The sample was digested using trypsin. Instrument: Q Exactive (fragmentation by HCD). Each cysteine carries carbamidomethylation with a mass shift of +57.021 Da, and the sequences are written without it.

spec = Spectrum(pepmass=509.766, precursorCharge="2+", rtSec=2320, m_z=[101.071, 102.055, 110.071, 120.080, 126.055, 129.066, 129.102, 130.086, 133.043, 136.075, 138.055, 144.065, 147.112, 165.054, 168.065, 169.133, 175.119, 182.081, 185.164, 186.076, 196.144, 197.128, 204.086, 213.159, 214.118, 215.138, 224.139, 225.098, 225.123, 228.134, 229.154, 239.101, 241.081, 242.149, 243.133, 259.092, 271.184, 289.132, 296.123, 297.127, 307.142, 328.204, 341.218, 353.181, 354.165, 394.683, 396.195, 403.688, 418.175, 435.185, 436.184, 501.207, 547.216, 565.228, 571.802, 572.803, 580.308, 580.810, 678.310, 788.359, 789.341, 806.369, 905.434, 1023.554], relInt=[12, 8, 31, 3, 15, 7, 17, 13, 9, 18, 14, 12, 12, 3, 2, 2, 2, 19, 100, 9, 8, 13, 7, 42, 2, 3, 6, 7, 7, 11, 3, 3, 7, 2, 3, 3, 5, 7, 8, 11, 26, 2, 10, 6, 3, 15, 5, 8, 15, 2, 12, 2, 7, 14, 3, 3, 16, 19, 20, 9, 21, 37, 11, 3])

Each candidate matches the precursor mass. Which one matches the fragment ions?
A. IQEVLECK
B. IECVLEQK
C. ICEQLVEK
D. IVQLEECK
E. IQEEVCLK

D, i.e. IVQLEECK.

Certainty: very high, 99%
Annotated peaks: 147.11 is y1 +K | 307.14 is y2 +C | 436.18 is y3 +E | 565.23 is y4 +E | 678.31 is y5 +L | 806.37 is y6 +Q | 403.69 is y6++ | 905.43 is y7 +V | 213.16 is b2 +IV | 341.22 is b3 +Q | 129.10 is y1-H2O | 130.09 is y1-NH3 | 289.13 is y2-H2O | 418.18 is y3-H2O | 547.22 is y4-H2O | 788.36 is y6-H2O | 789.34 is y6-NH3 | 394.68 is y6-H2O++ | 185.16 is a2 | 215.14 is internal LE-CO | 225.12 is internal LE-H2O | 228.13 is internal VQ | 241.08 is internal EE-H2O | 242.15 is internal QL | 243.13 is internal LE | 259.09 is internal EE | 101.07 is imm. Q | 102.06 is imm. E | 133.04 is imm. C(cam)